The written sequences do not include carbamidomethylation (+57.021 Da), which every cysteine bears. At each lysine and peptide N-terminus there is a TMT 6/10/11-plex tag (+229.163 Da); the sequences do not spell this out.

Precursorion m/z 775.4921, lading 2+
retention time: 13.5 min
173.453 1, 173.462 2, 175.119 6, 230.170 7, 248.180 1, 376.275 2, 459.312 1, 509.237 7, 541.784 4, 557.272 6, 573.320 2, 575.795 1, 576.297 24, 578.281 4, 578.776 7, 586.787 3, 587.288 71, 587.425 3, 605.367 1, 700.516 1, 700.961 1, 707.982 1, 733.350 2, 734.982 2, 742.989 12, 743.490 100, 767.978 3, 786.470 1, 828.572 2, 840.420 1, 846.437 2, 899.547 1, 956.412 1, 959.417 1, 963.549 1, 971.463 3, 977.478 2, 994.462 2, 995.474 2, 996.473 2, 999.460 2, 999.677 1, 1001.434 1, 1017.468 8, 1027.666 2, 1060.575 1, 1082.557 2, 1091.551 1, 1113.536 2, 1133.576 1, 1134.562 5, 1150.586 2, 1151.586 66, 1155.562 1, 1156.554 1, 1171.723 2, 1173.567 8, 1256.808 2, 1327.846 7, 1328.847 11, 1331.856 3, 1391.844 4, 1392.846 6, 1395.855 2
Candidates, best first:
1. KLQAQM(+15.99)K: 90%
Modified residues: oxidation on M6
Share of listed intensity explained: 28%
Order not shown by the fragments: A4-Q5
Ion assignments:
* 743.490 = precursor-64^2
* 230.170 = tag ion
* 587.425 = b1
* 828.572 = b3
* 376.275 = y1
* 1027.666 = b5
* 963.549 = y6
* 899.547 = y6-64
* 700.516 = b2
* 786.470 = y5-64
* 999.677 = a5
* 459.312 = y2-64

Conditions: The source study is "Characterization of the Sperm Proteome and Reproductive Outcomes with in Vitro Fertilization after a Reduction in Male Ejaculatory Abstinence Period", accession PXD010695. The sample was prepared from Homo sapiens. Sample conditions: material: sperm from semen; clinical group: normal. The peptides result from digestion with trypsin. Precursors were fragmented using HCD; instrument: Orbitrap Fusion.